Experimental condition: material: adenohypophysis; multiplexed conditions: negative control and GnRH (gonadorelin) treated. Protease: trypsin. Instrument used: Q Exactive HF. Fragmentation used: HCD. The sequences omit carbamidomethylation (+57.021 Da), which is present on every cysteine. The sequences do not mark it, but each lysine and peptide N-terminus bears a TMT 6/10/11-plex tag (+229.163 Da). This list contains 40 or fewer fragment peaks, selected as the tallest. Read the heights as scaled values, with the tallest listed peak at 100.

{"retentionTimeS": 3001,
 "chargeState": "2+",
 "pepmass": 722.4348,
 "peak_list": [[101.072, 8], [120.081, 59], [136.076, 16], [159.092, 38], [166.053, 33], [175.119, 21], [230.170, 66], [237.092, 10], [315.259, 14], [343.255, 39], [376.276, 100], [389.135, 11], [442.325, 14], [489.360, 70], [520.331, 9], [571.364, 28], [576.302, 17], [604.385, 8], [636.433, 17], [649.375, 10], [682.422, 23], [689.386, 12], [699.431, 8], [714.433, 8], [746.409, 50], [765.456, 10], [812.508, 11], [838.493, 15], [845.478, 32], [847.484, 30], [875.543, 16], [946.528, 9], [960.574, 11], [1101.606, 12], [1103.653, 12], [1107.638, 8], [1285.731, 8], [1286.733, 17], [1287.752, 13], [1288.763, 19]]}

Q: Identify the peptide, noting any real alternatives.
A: LVEQLVQVMR
Confidence in the match: 95%
Other candidates: LVEQANSPK (5%)

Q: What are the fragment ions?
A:
- 230.170: whole tag
- 343.255: b1
- 571.364: b3
- 175.119: y1
- 315.259: a1
- 442.325: b2
- 1101.606: y9
- 812.508: b5
- 101.072: immonium Q
- 699.431: b4